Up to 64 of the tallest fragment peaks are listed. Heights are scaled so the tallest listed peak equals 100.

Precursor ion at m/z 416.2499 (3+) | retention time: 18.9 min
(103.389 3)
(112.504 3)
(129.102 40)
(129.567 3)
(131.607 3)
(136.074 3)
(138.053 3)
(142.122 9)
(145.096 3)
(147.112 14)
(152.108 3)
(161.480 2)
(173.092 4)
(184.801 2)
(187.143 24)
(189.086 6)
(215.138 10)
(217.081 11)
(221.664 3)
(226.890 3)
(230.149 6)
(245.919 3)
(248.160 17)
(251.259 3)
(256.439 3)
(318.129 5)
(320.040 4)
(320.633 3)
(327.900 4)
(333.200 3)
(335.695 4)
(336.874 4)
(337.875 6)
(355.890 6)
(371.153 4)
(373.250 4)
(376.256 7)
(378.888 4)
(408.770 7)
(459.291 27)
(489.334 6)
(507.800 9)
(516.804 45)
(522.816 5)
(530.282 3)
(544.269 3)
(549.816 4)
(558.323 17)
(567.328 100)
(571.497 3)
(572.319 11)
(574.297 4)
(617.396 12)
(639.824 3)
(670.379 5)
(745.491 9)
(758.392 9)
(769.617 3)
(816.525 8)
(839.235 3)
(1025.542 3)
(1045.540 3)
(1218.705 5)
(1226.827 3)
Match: LTDTAKQIKTK, secure, 99%
Modifications: none
Formula: C54H99N15O18
Mass error: -1.1 ppm
Intensity explained: 72%
Bond coverage: 10 of 10
From protein: Tryptophan--tRNA ligase, cytoplasmic (WARS1, P23381)
Location: 361-371
Fragment assignments: 147.112 is y1, 248.160 is y2, 376.256 is y3, 489.334 is y4, 617.396 is y5, 745.491 is y6, 373.250 is y6++, 816.525 is y7, 408.770 is y7++, 459.291 is y8++, 516.804 is y9++, 567.328 is y10++, 215.138 is b2, 758.392 is b7, 129.102 is y1-H2O, 230.149 is y2-H2O, 507.800 is y9-H2O++, 558.323 is y10-H2O++, 187.143 is a2, 145.096 is TA-CO internal, 173.092 is TA internal, 189.086 is TD-CO internal, 217.081 is TD internal, 318.129 is TDT internal

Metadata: Species: Homo sapiens. Fragmentation: HCD.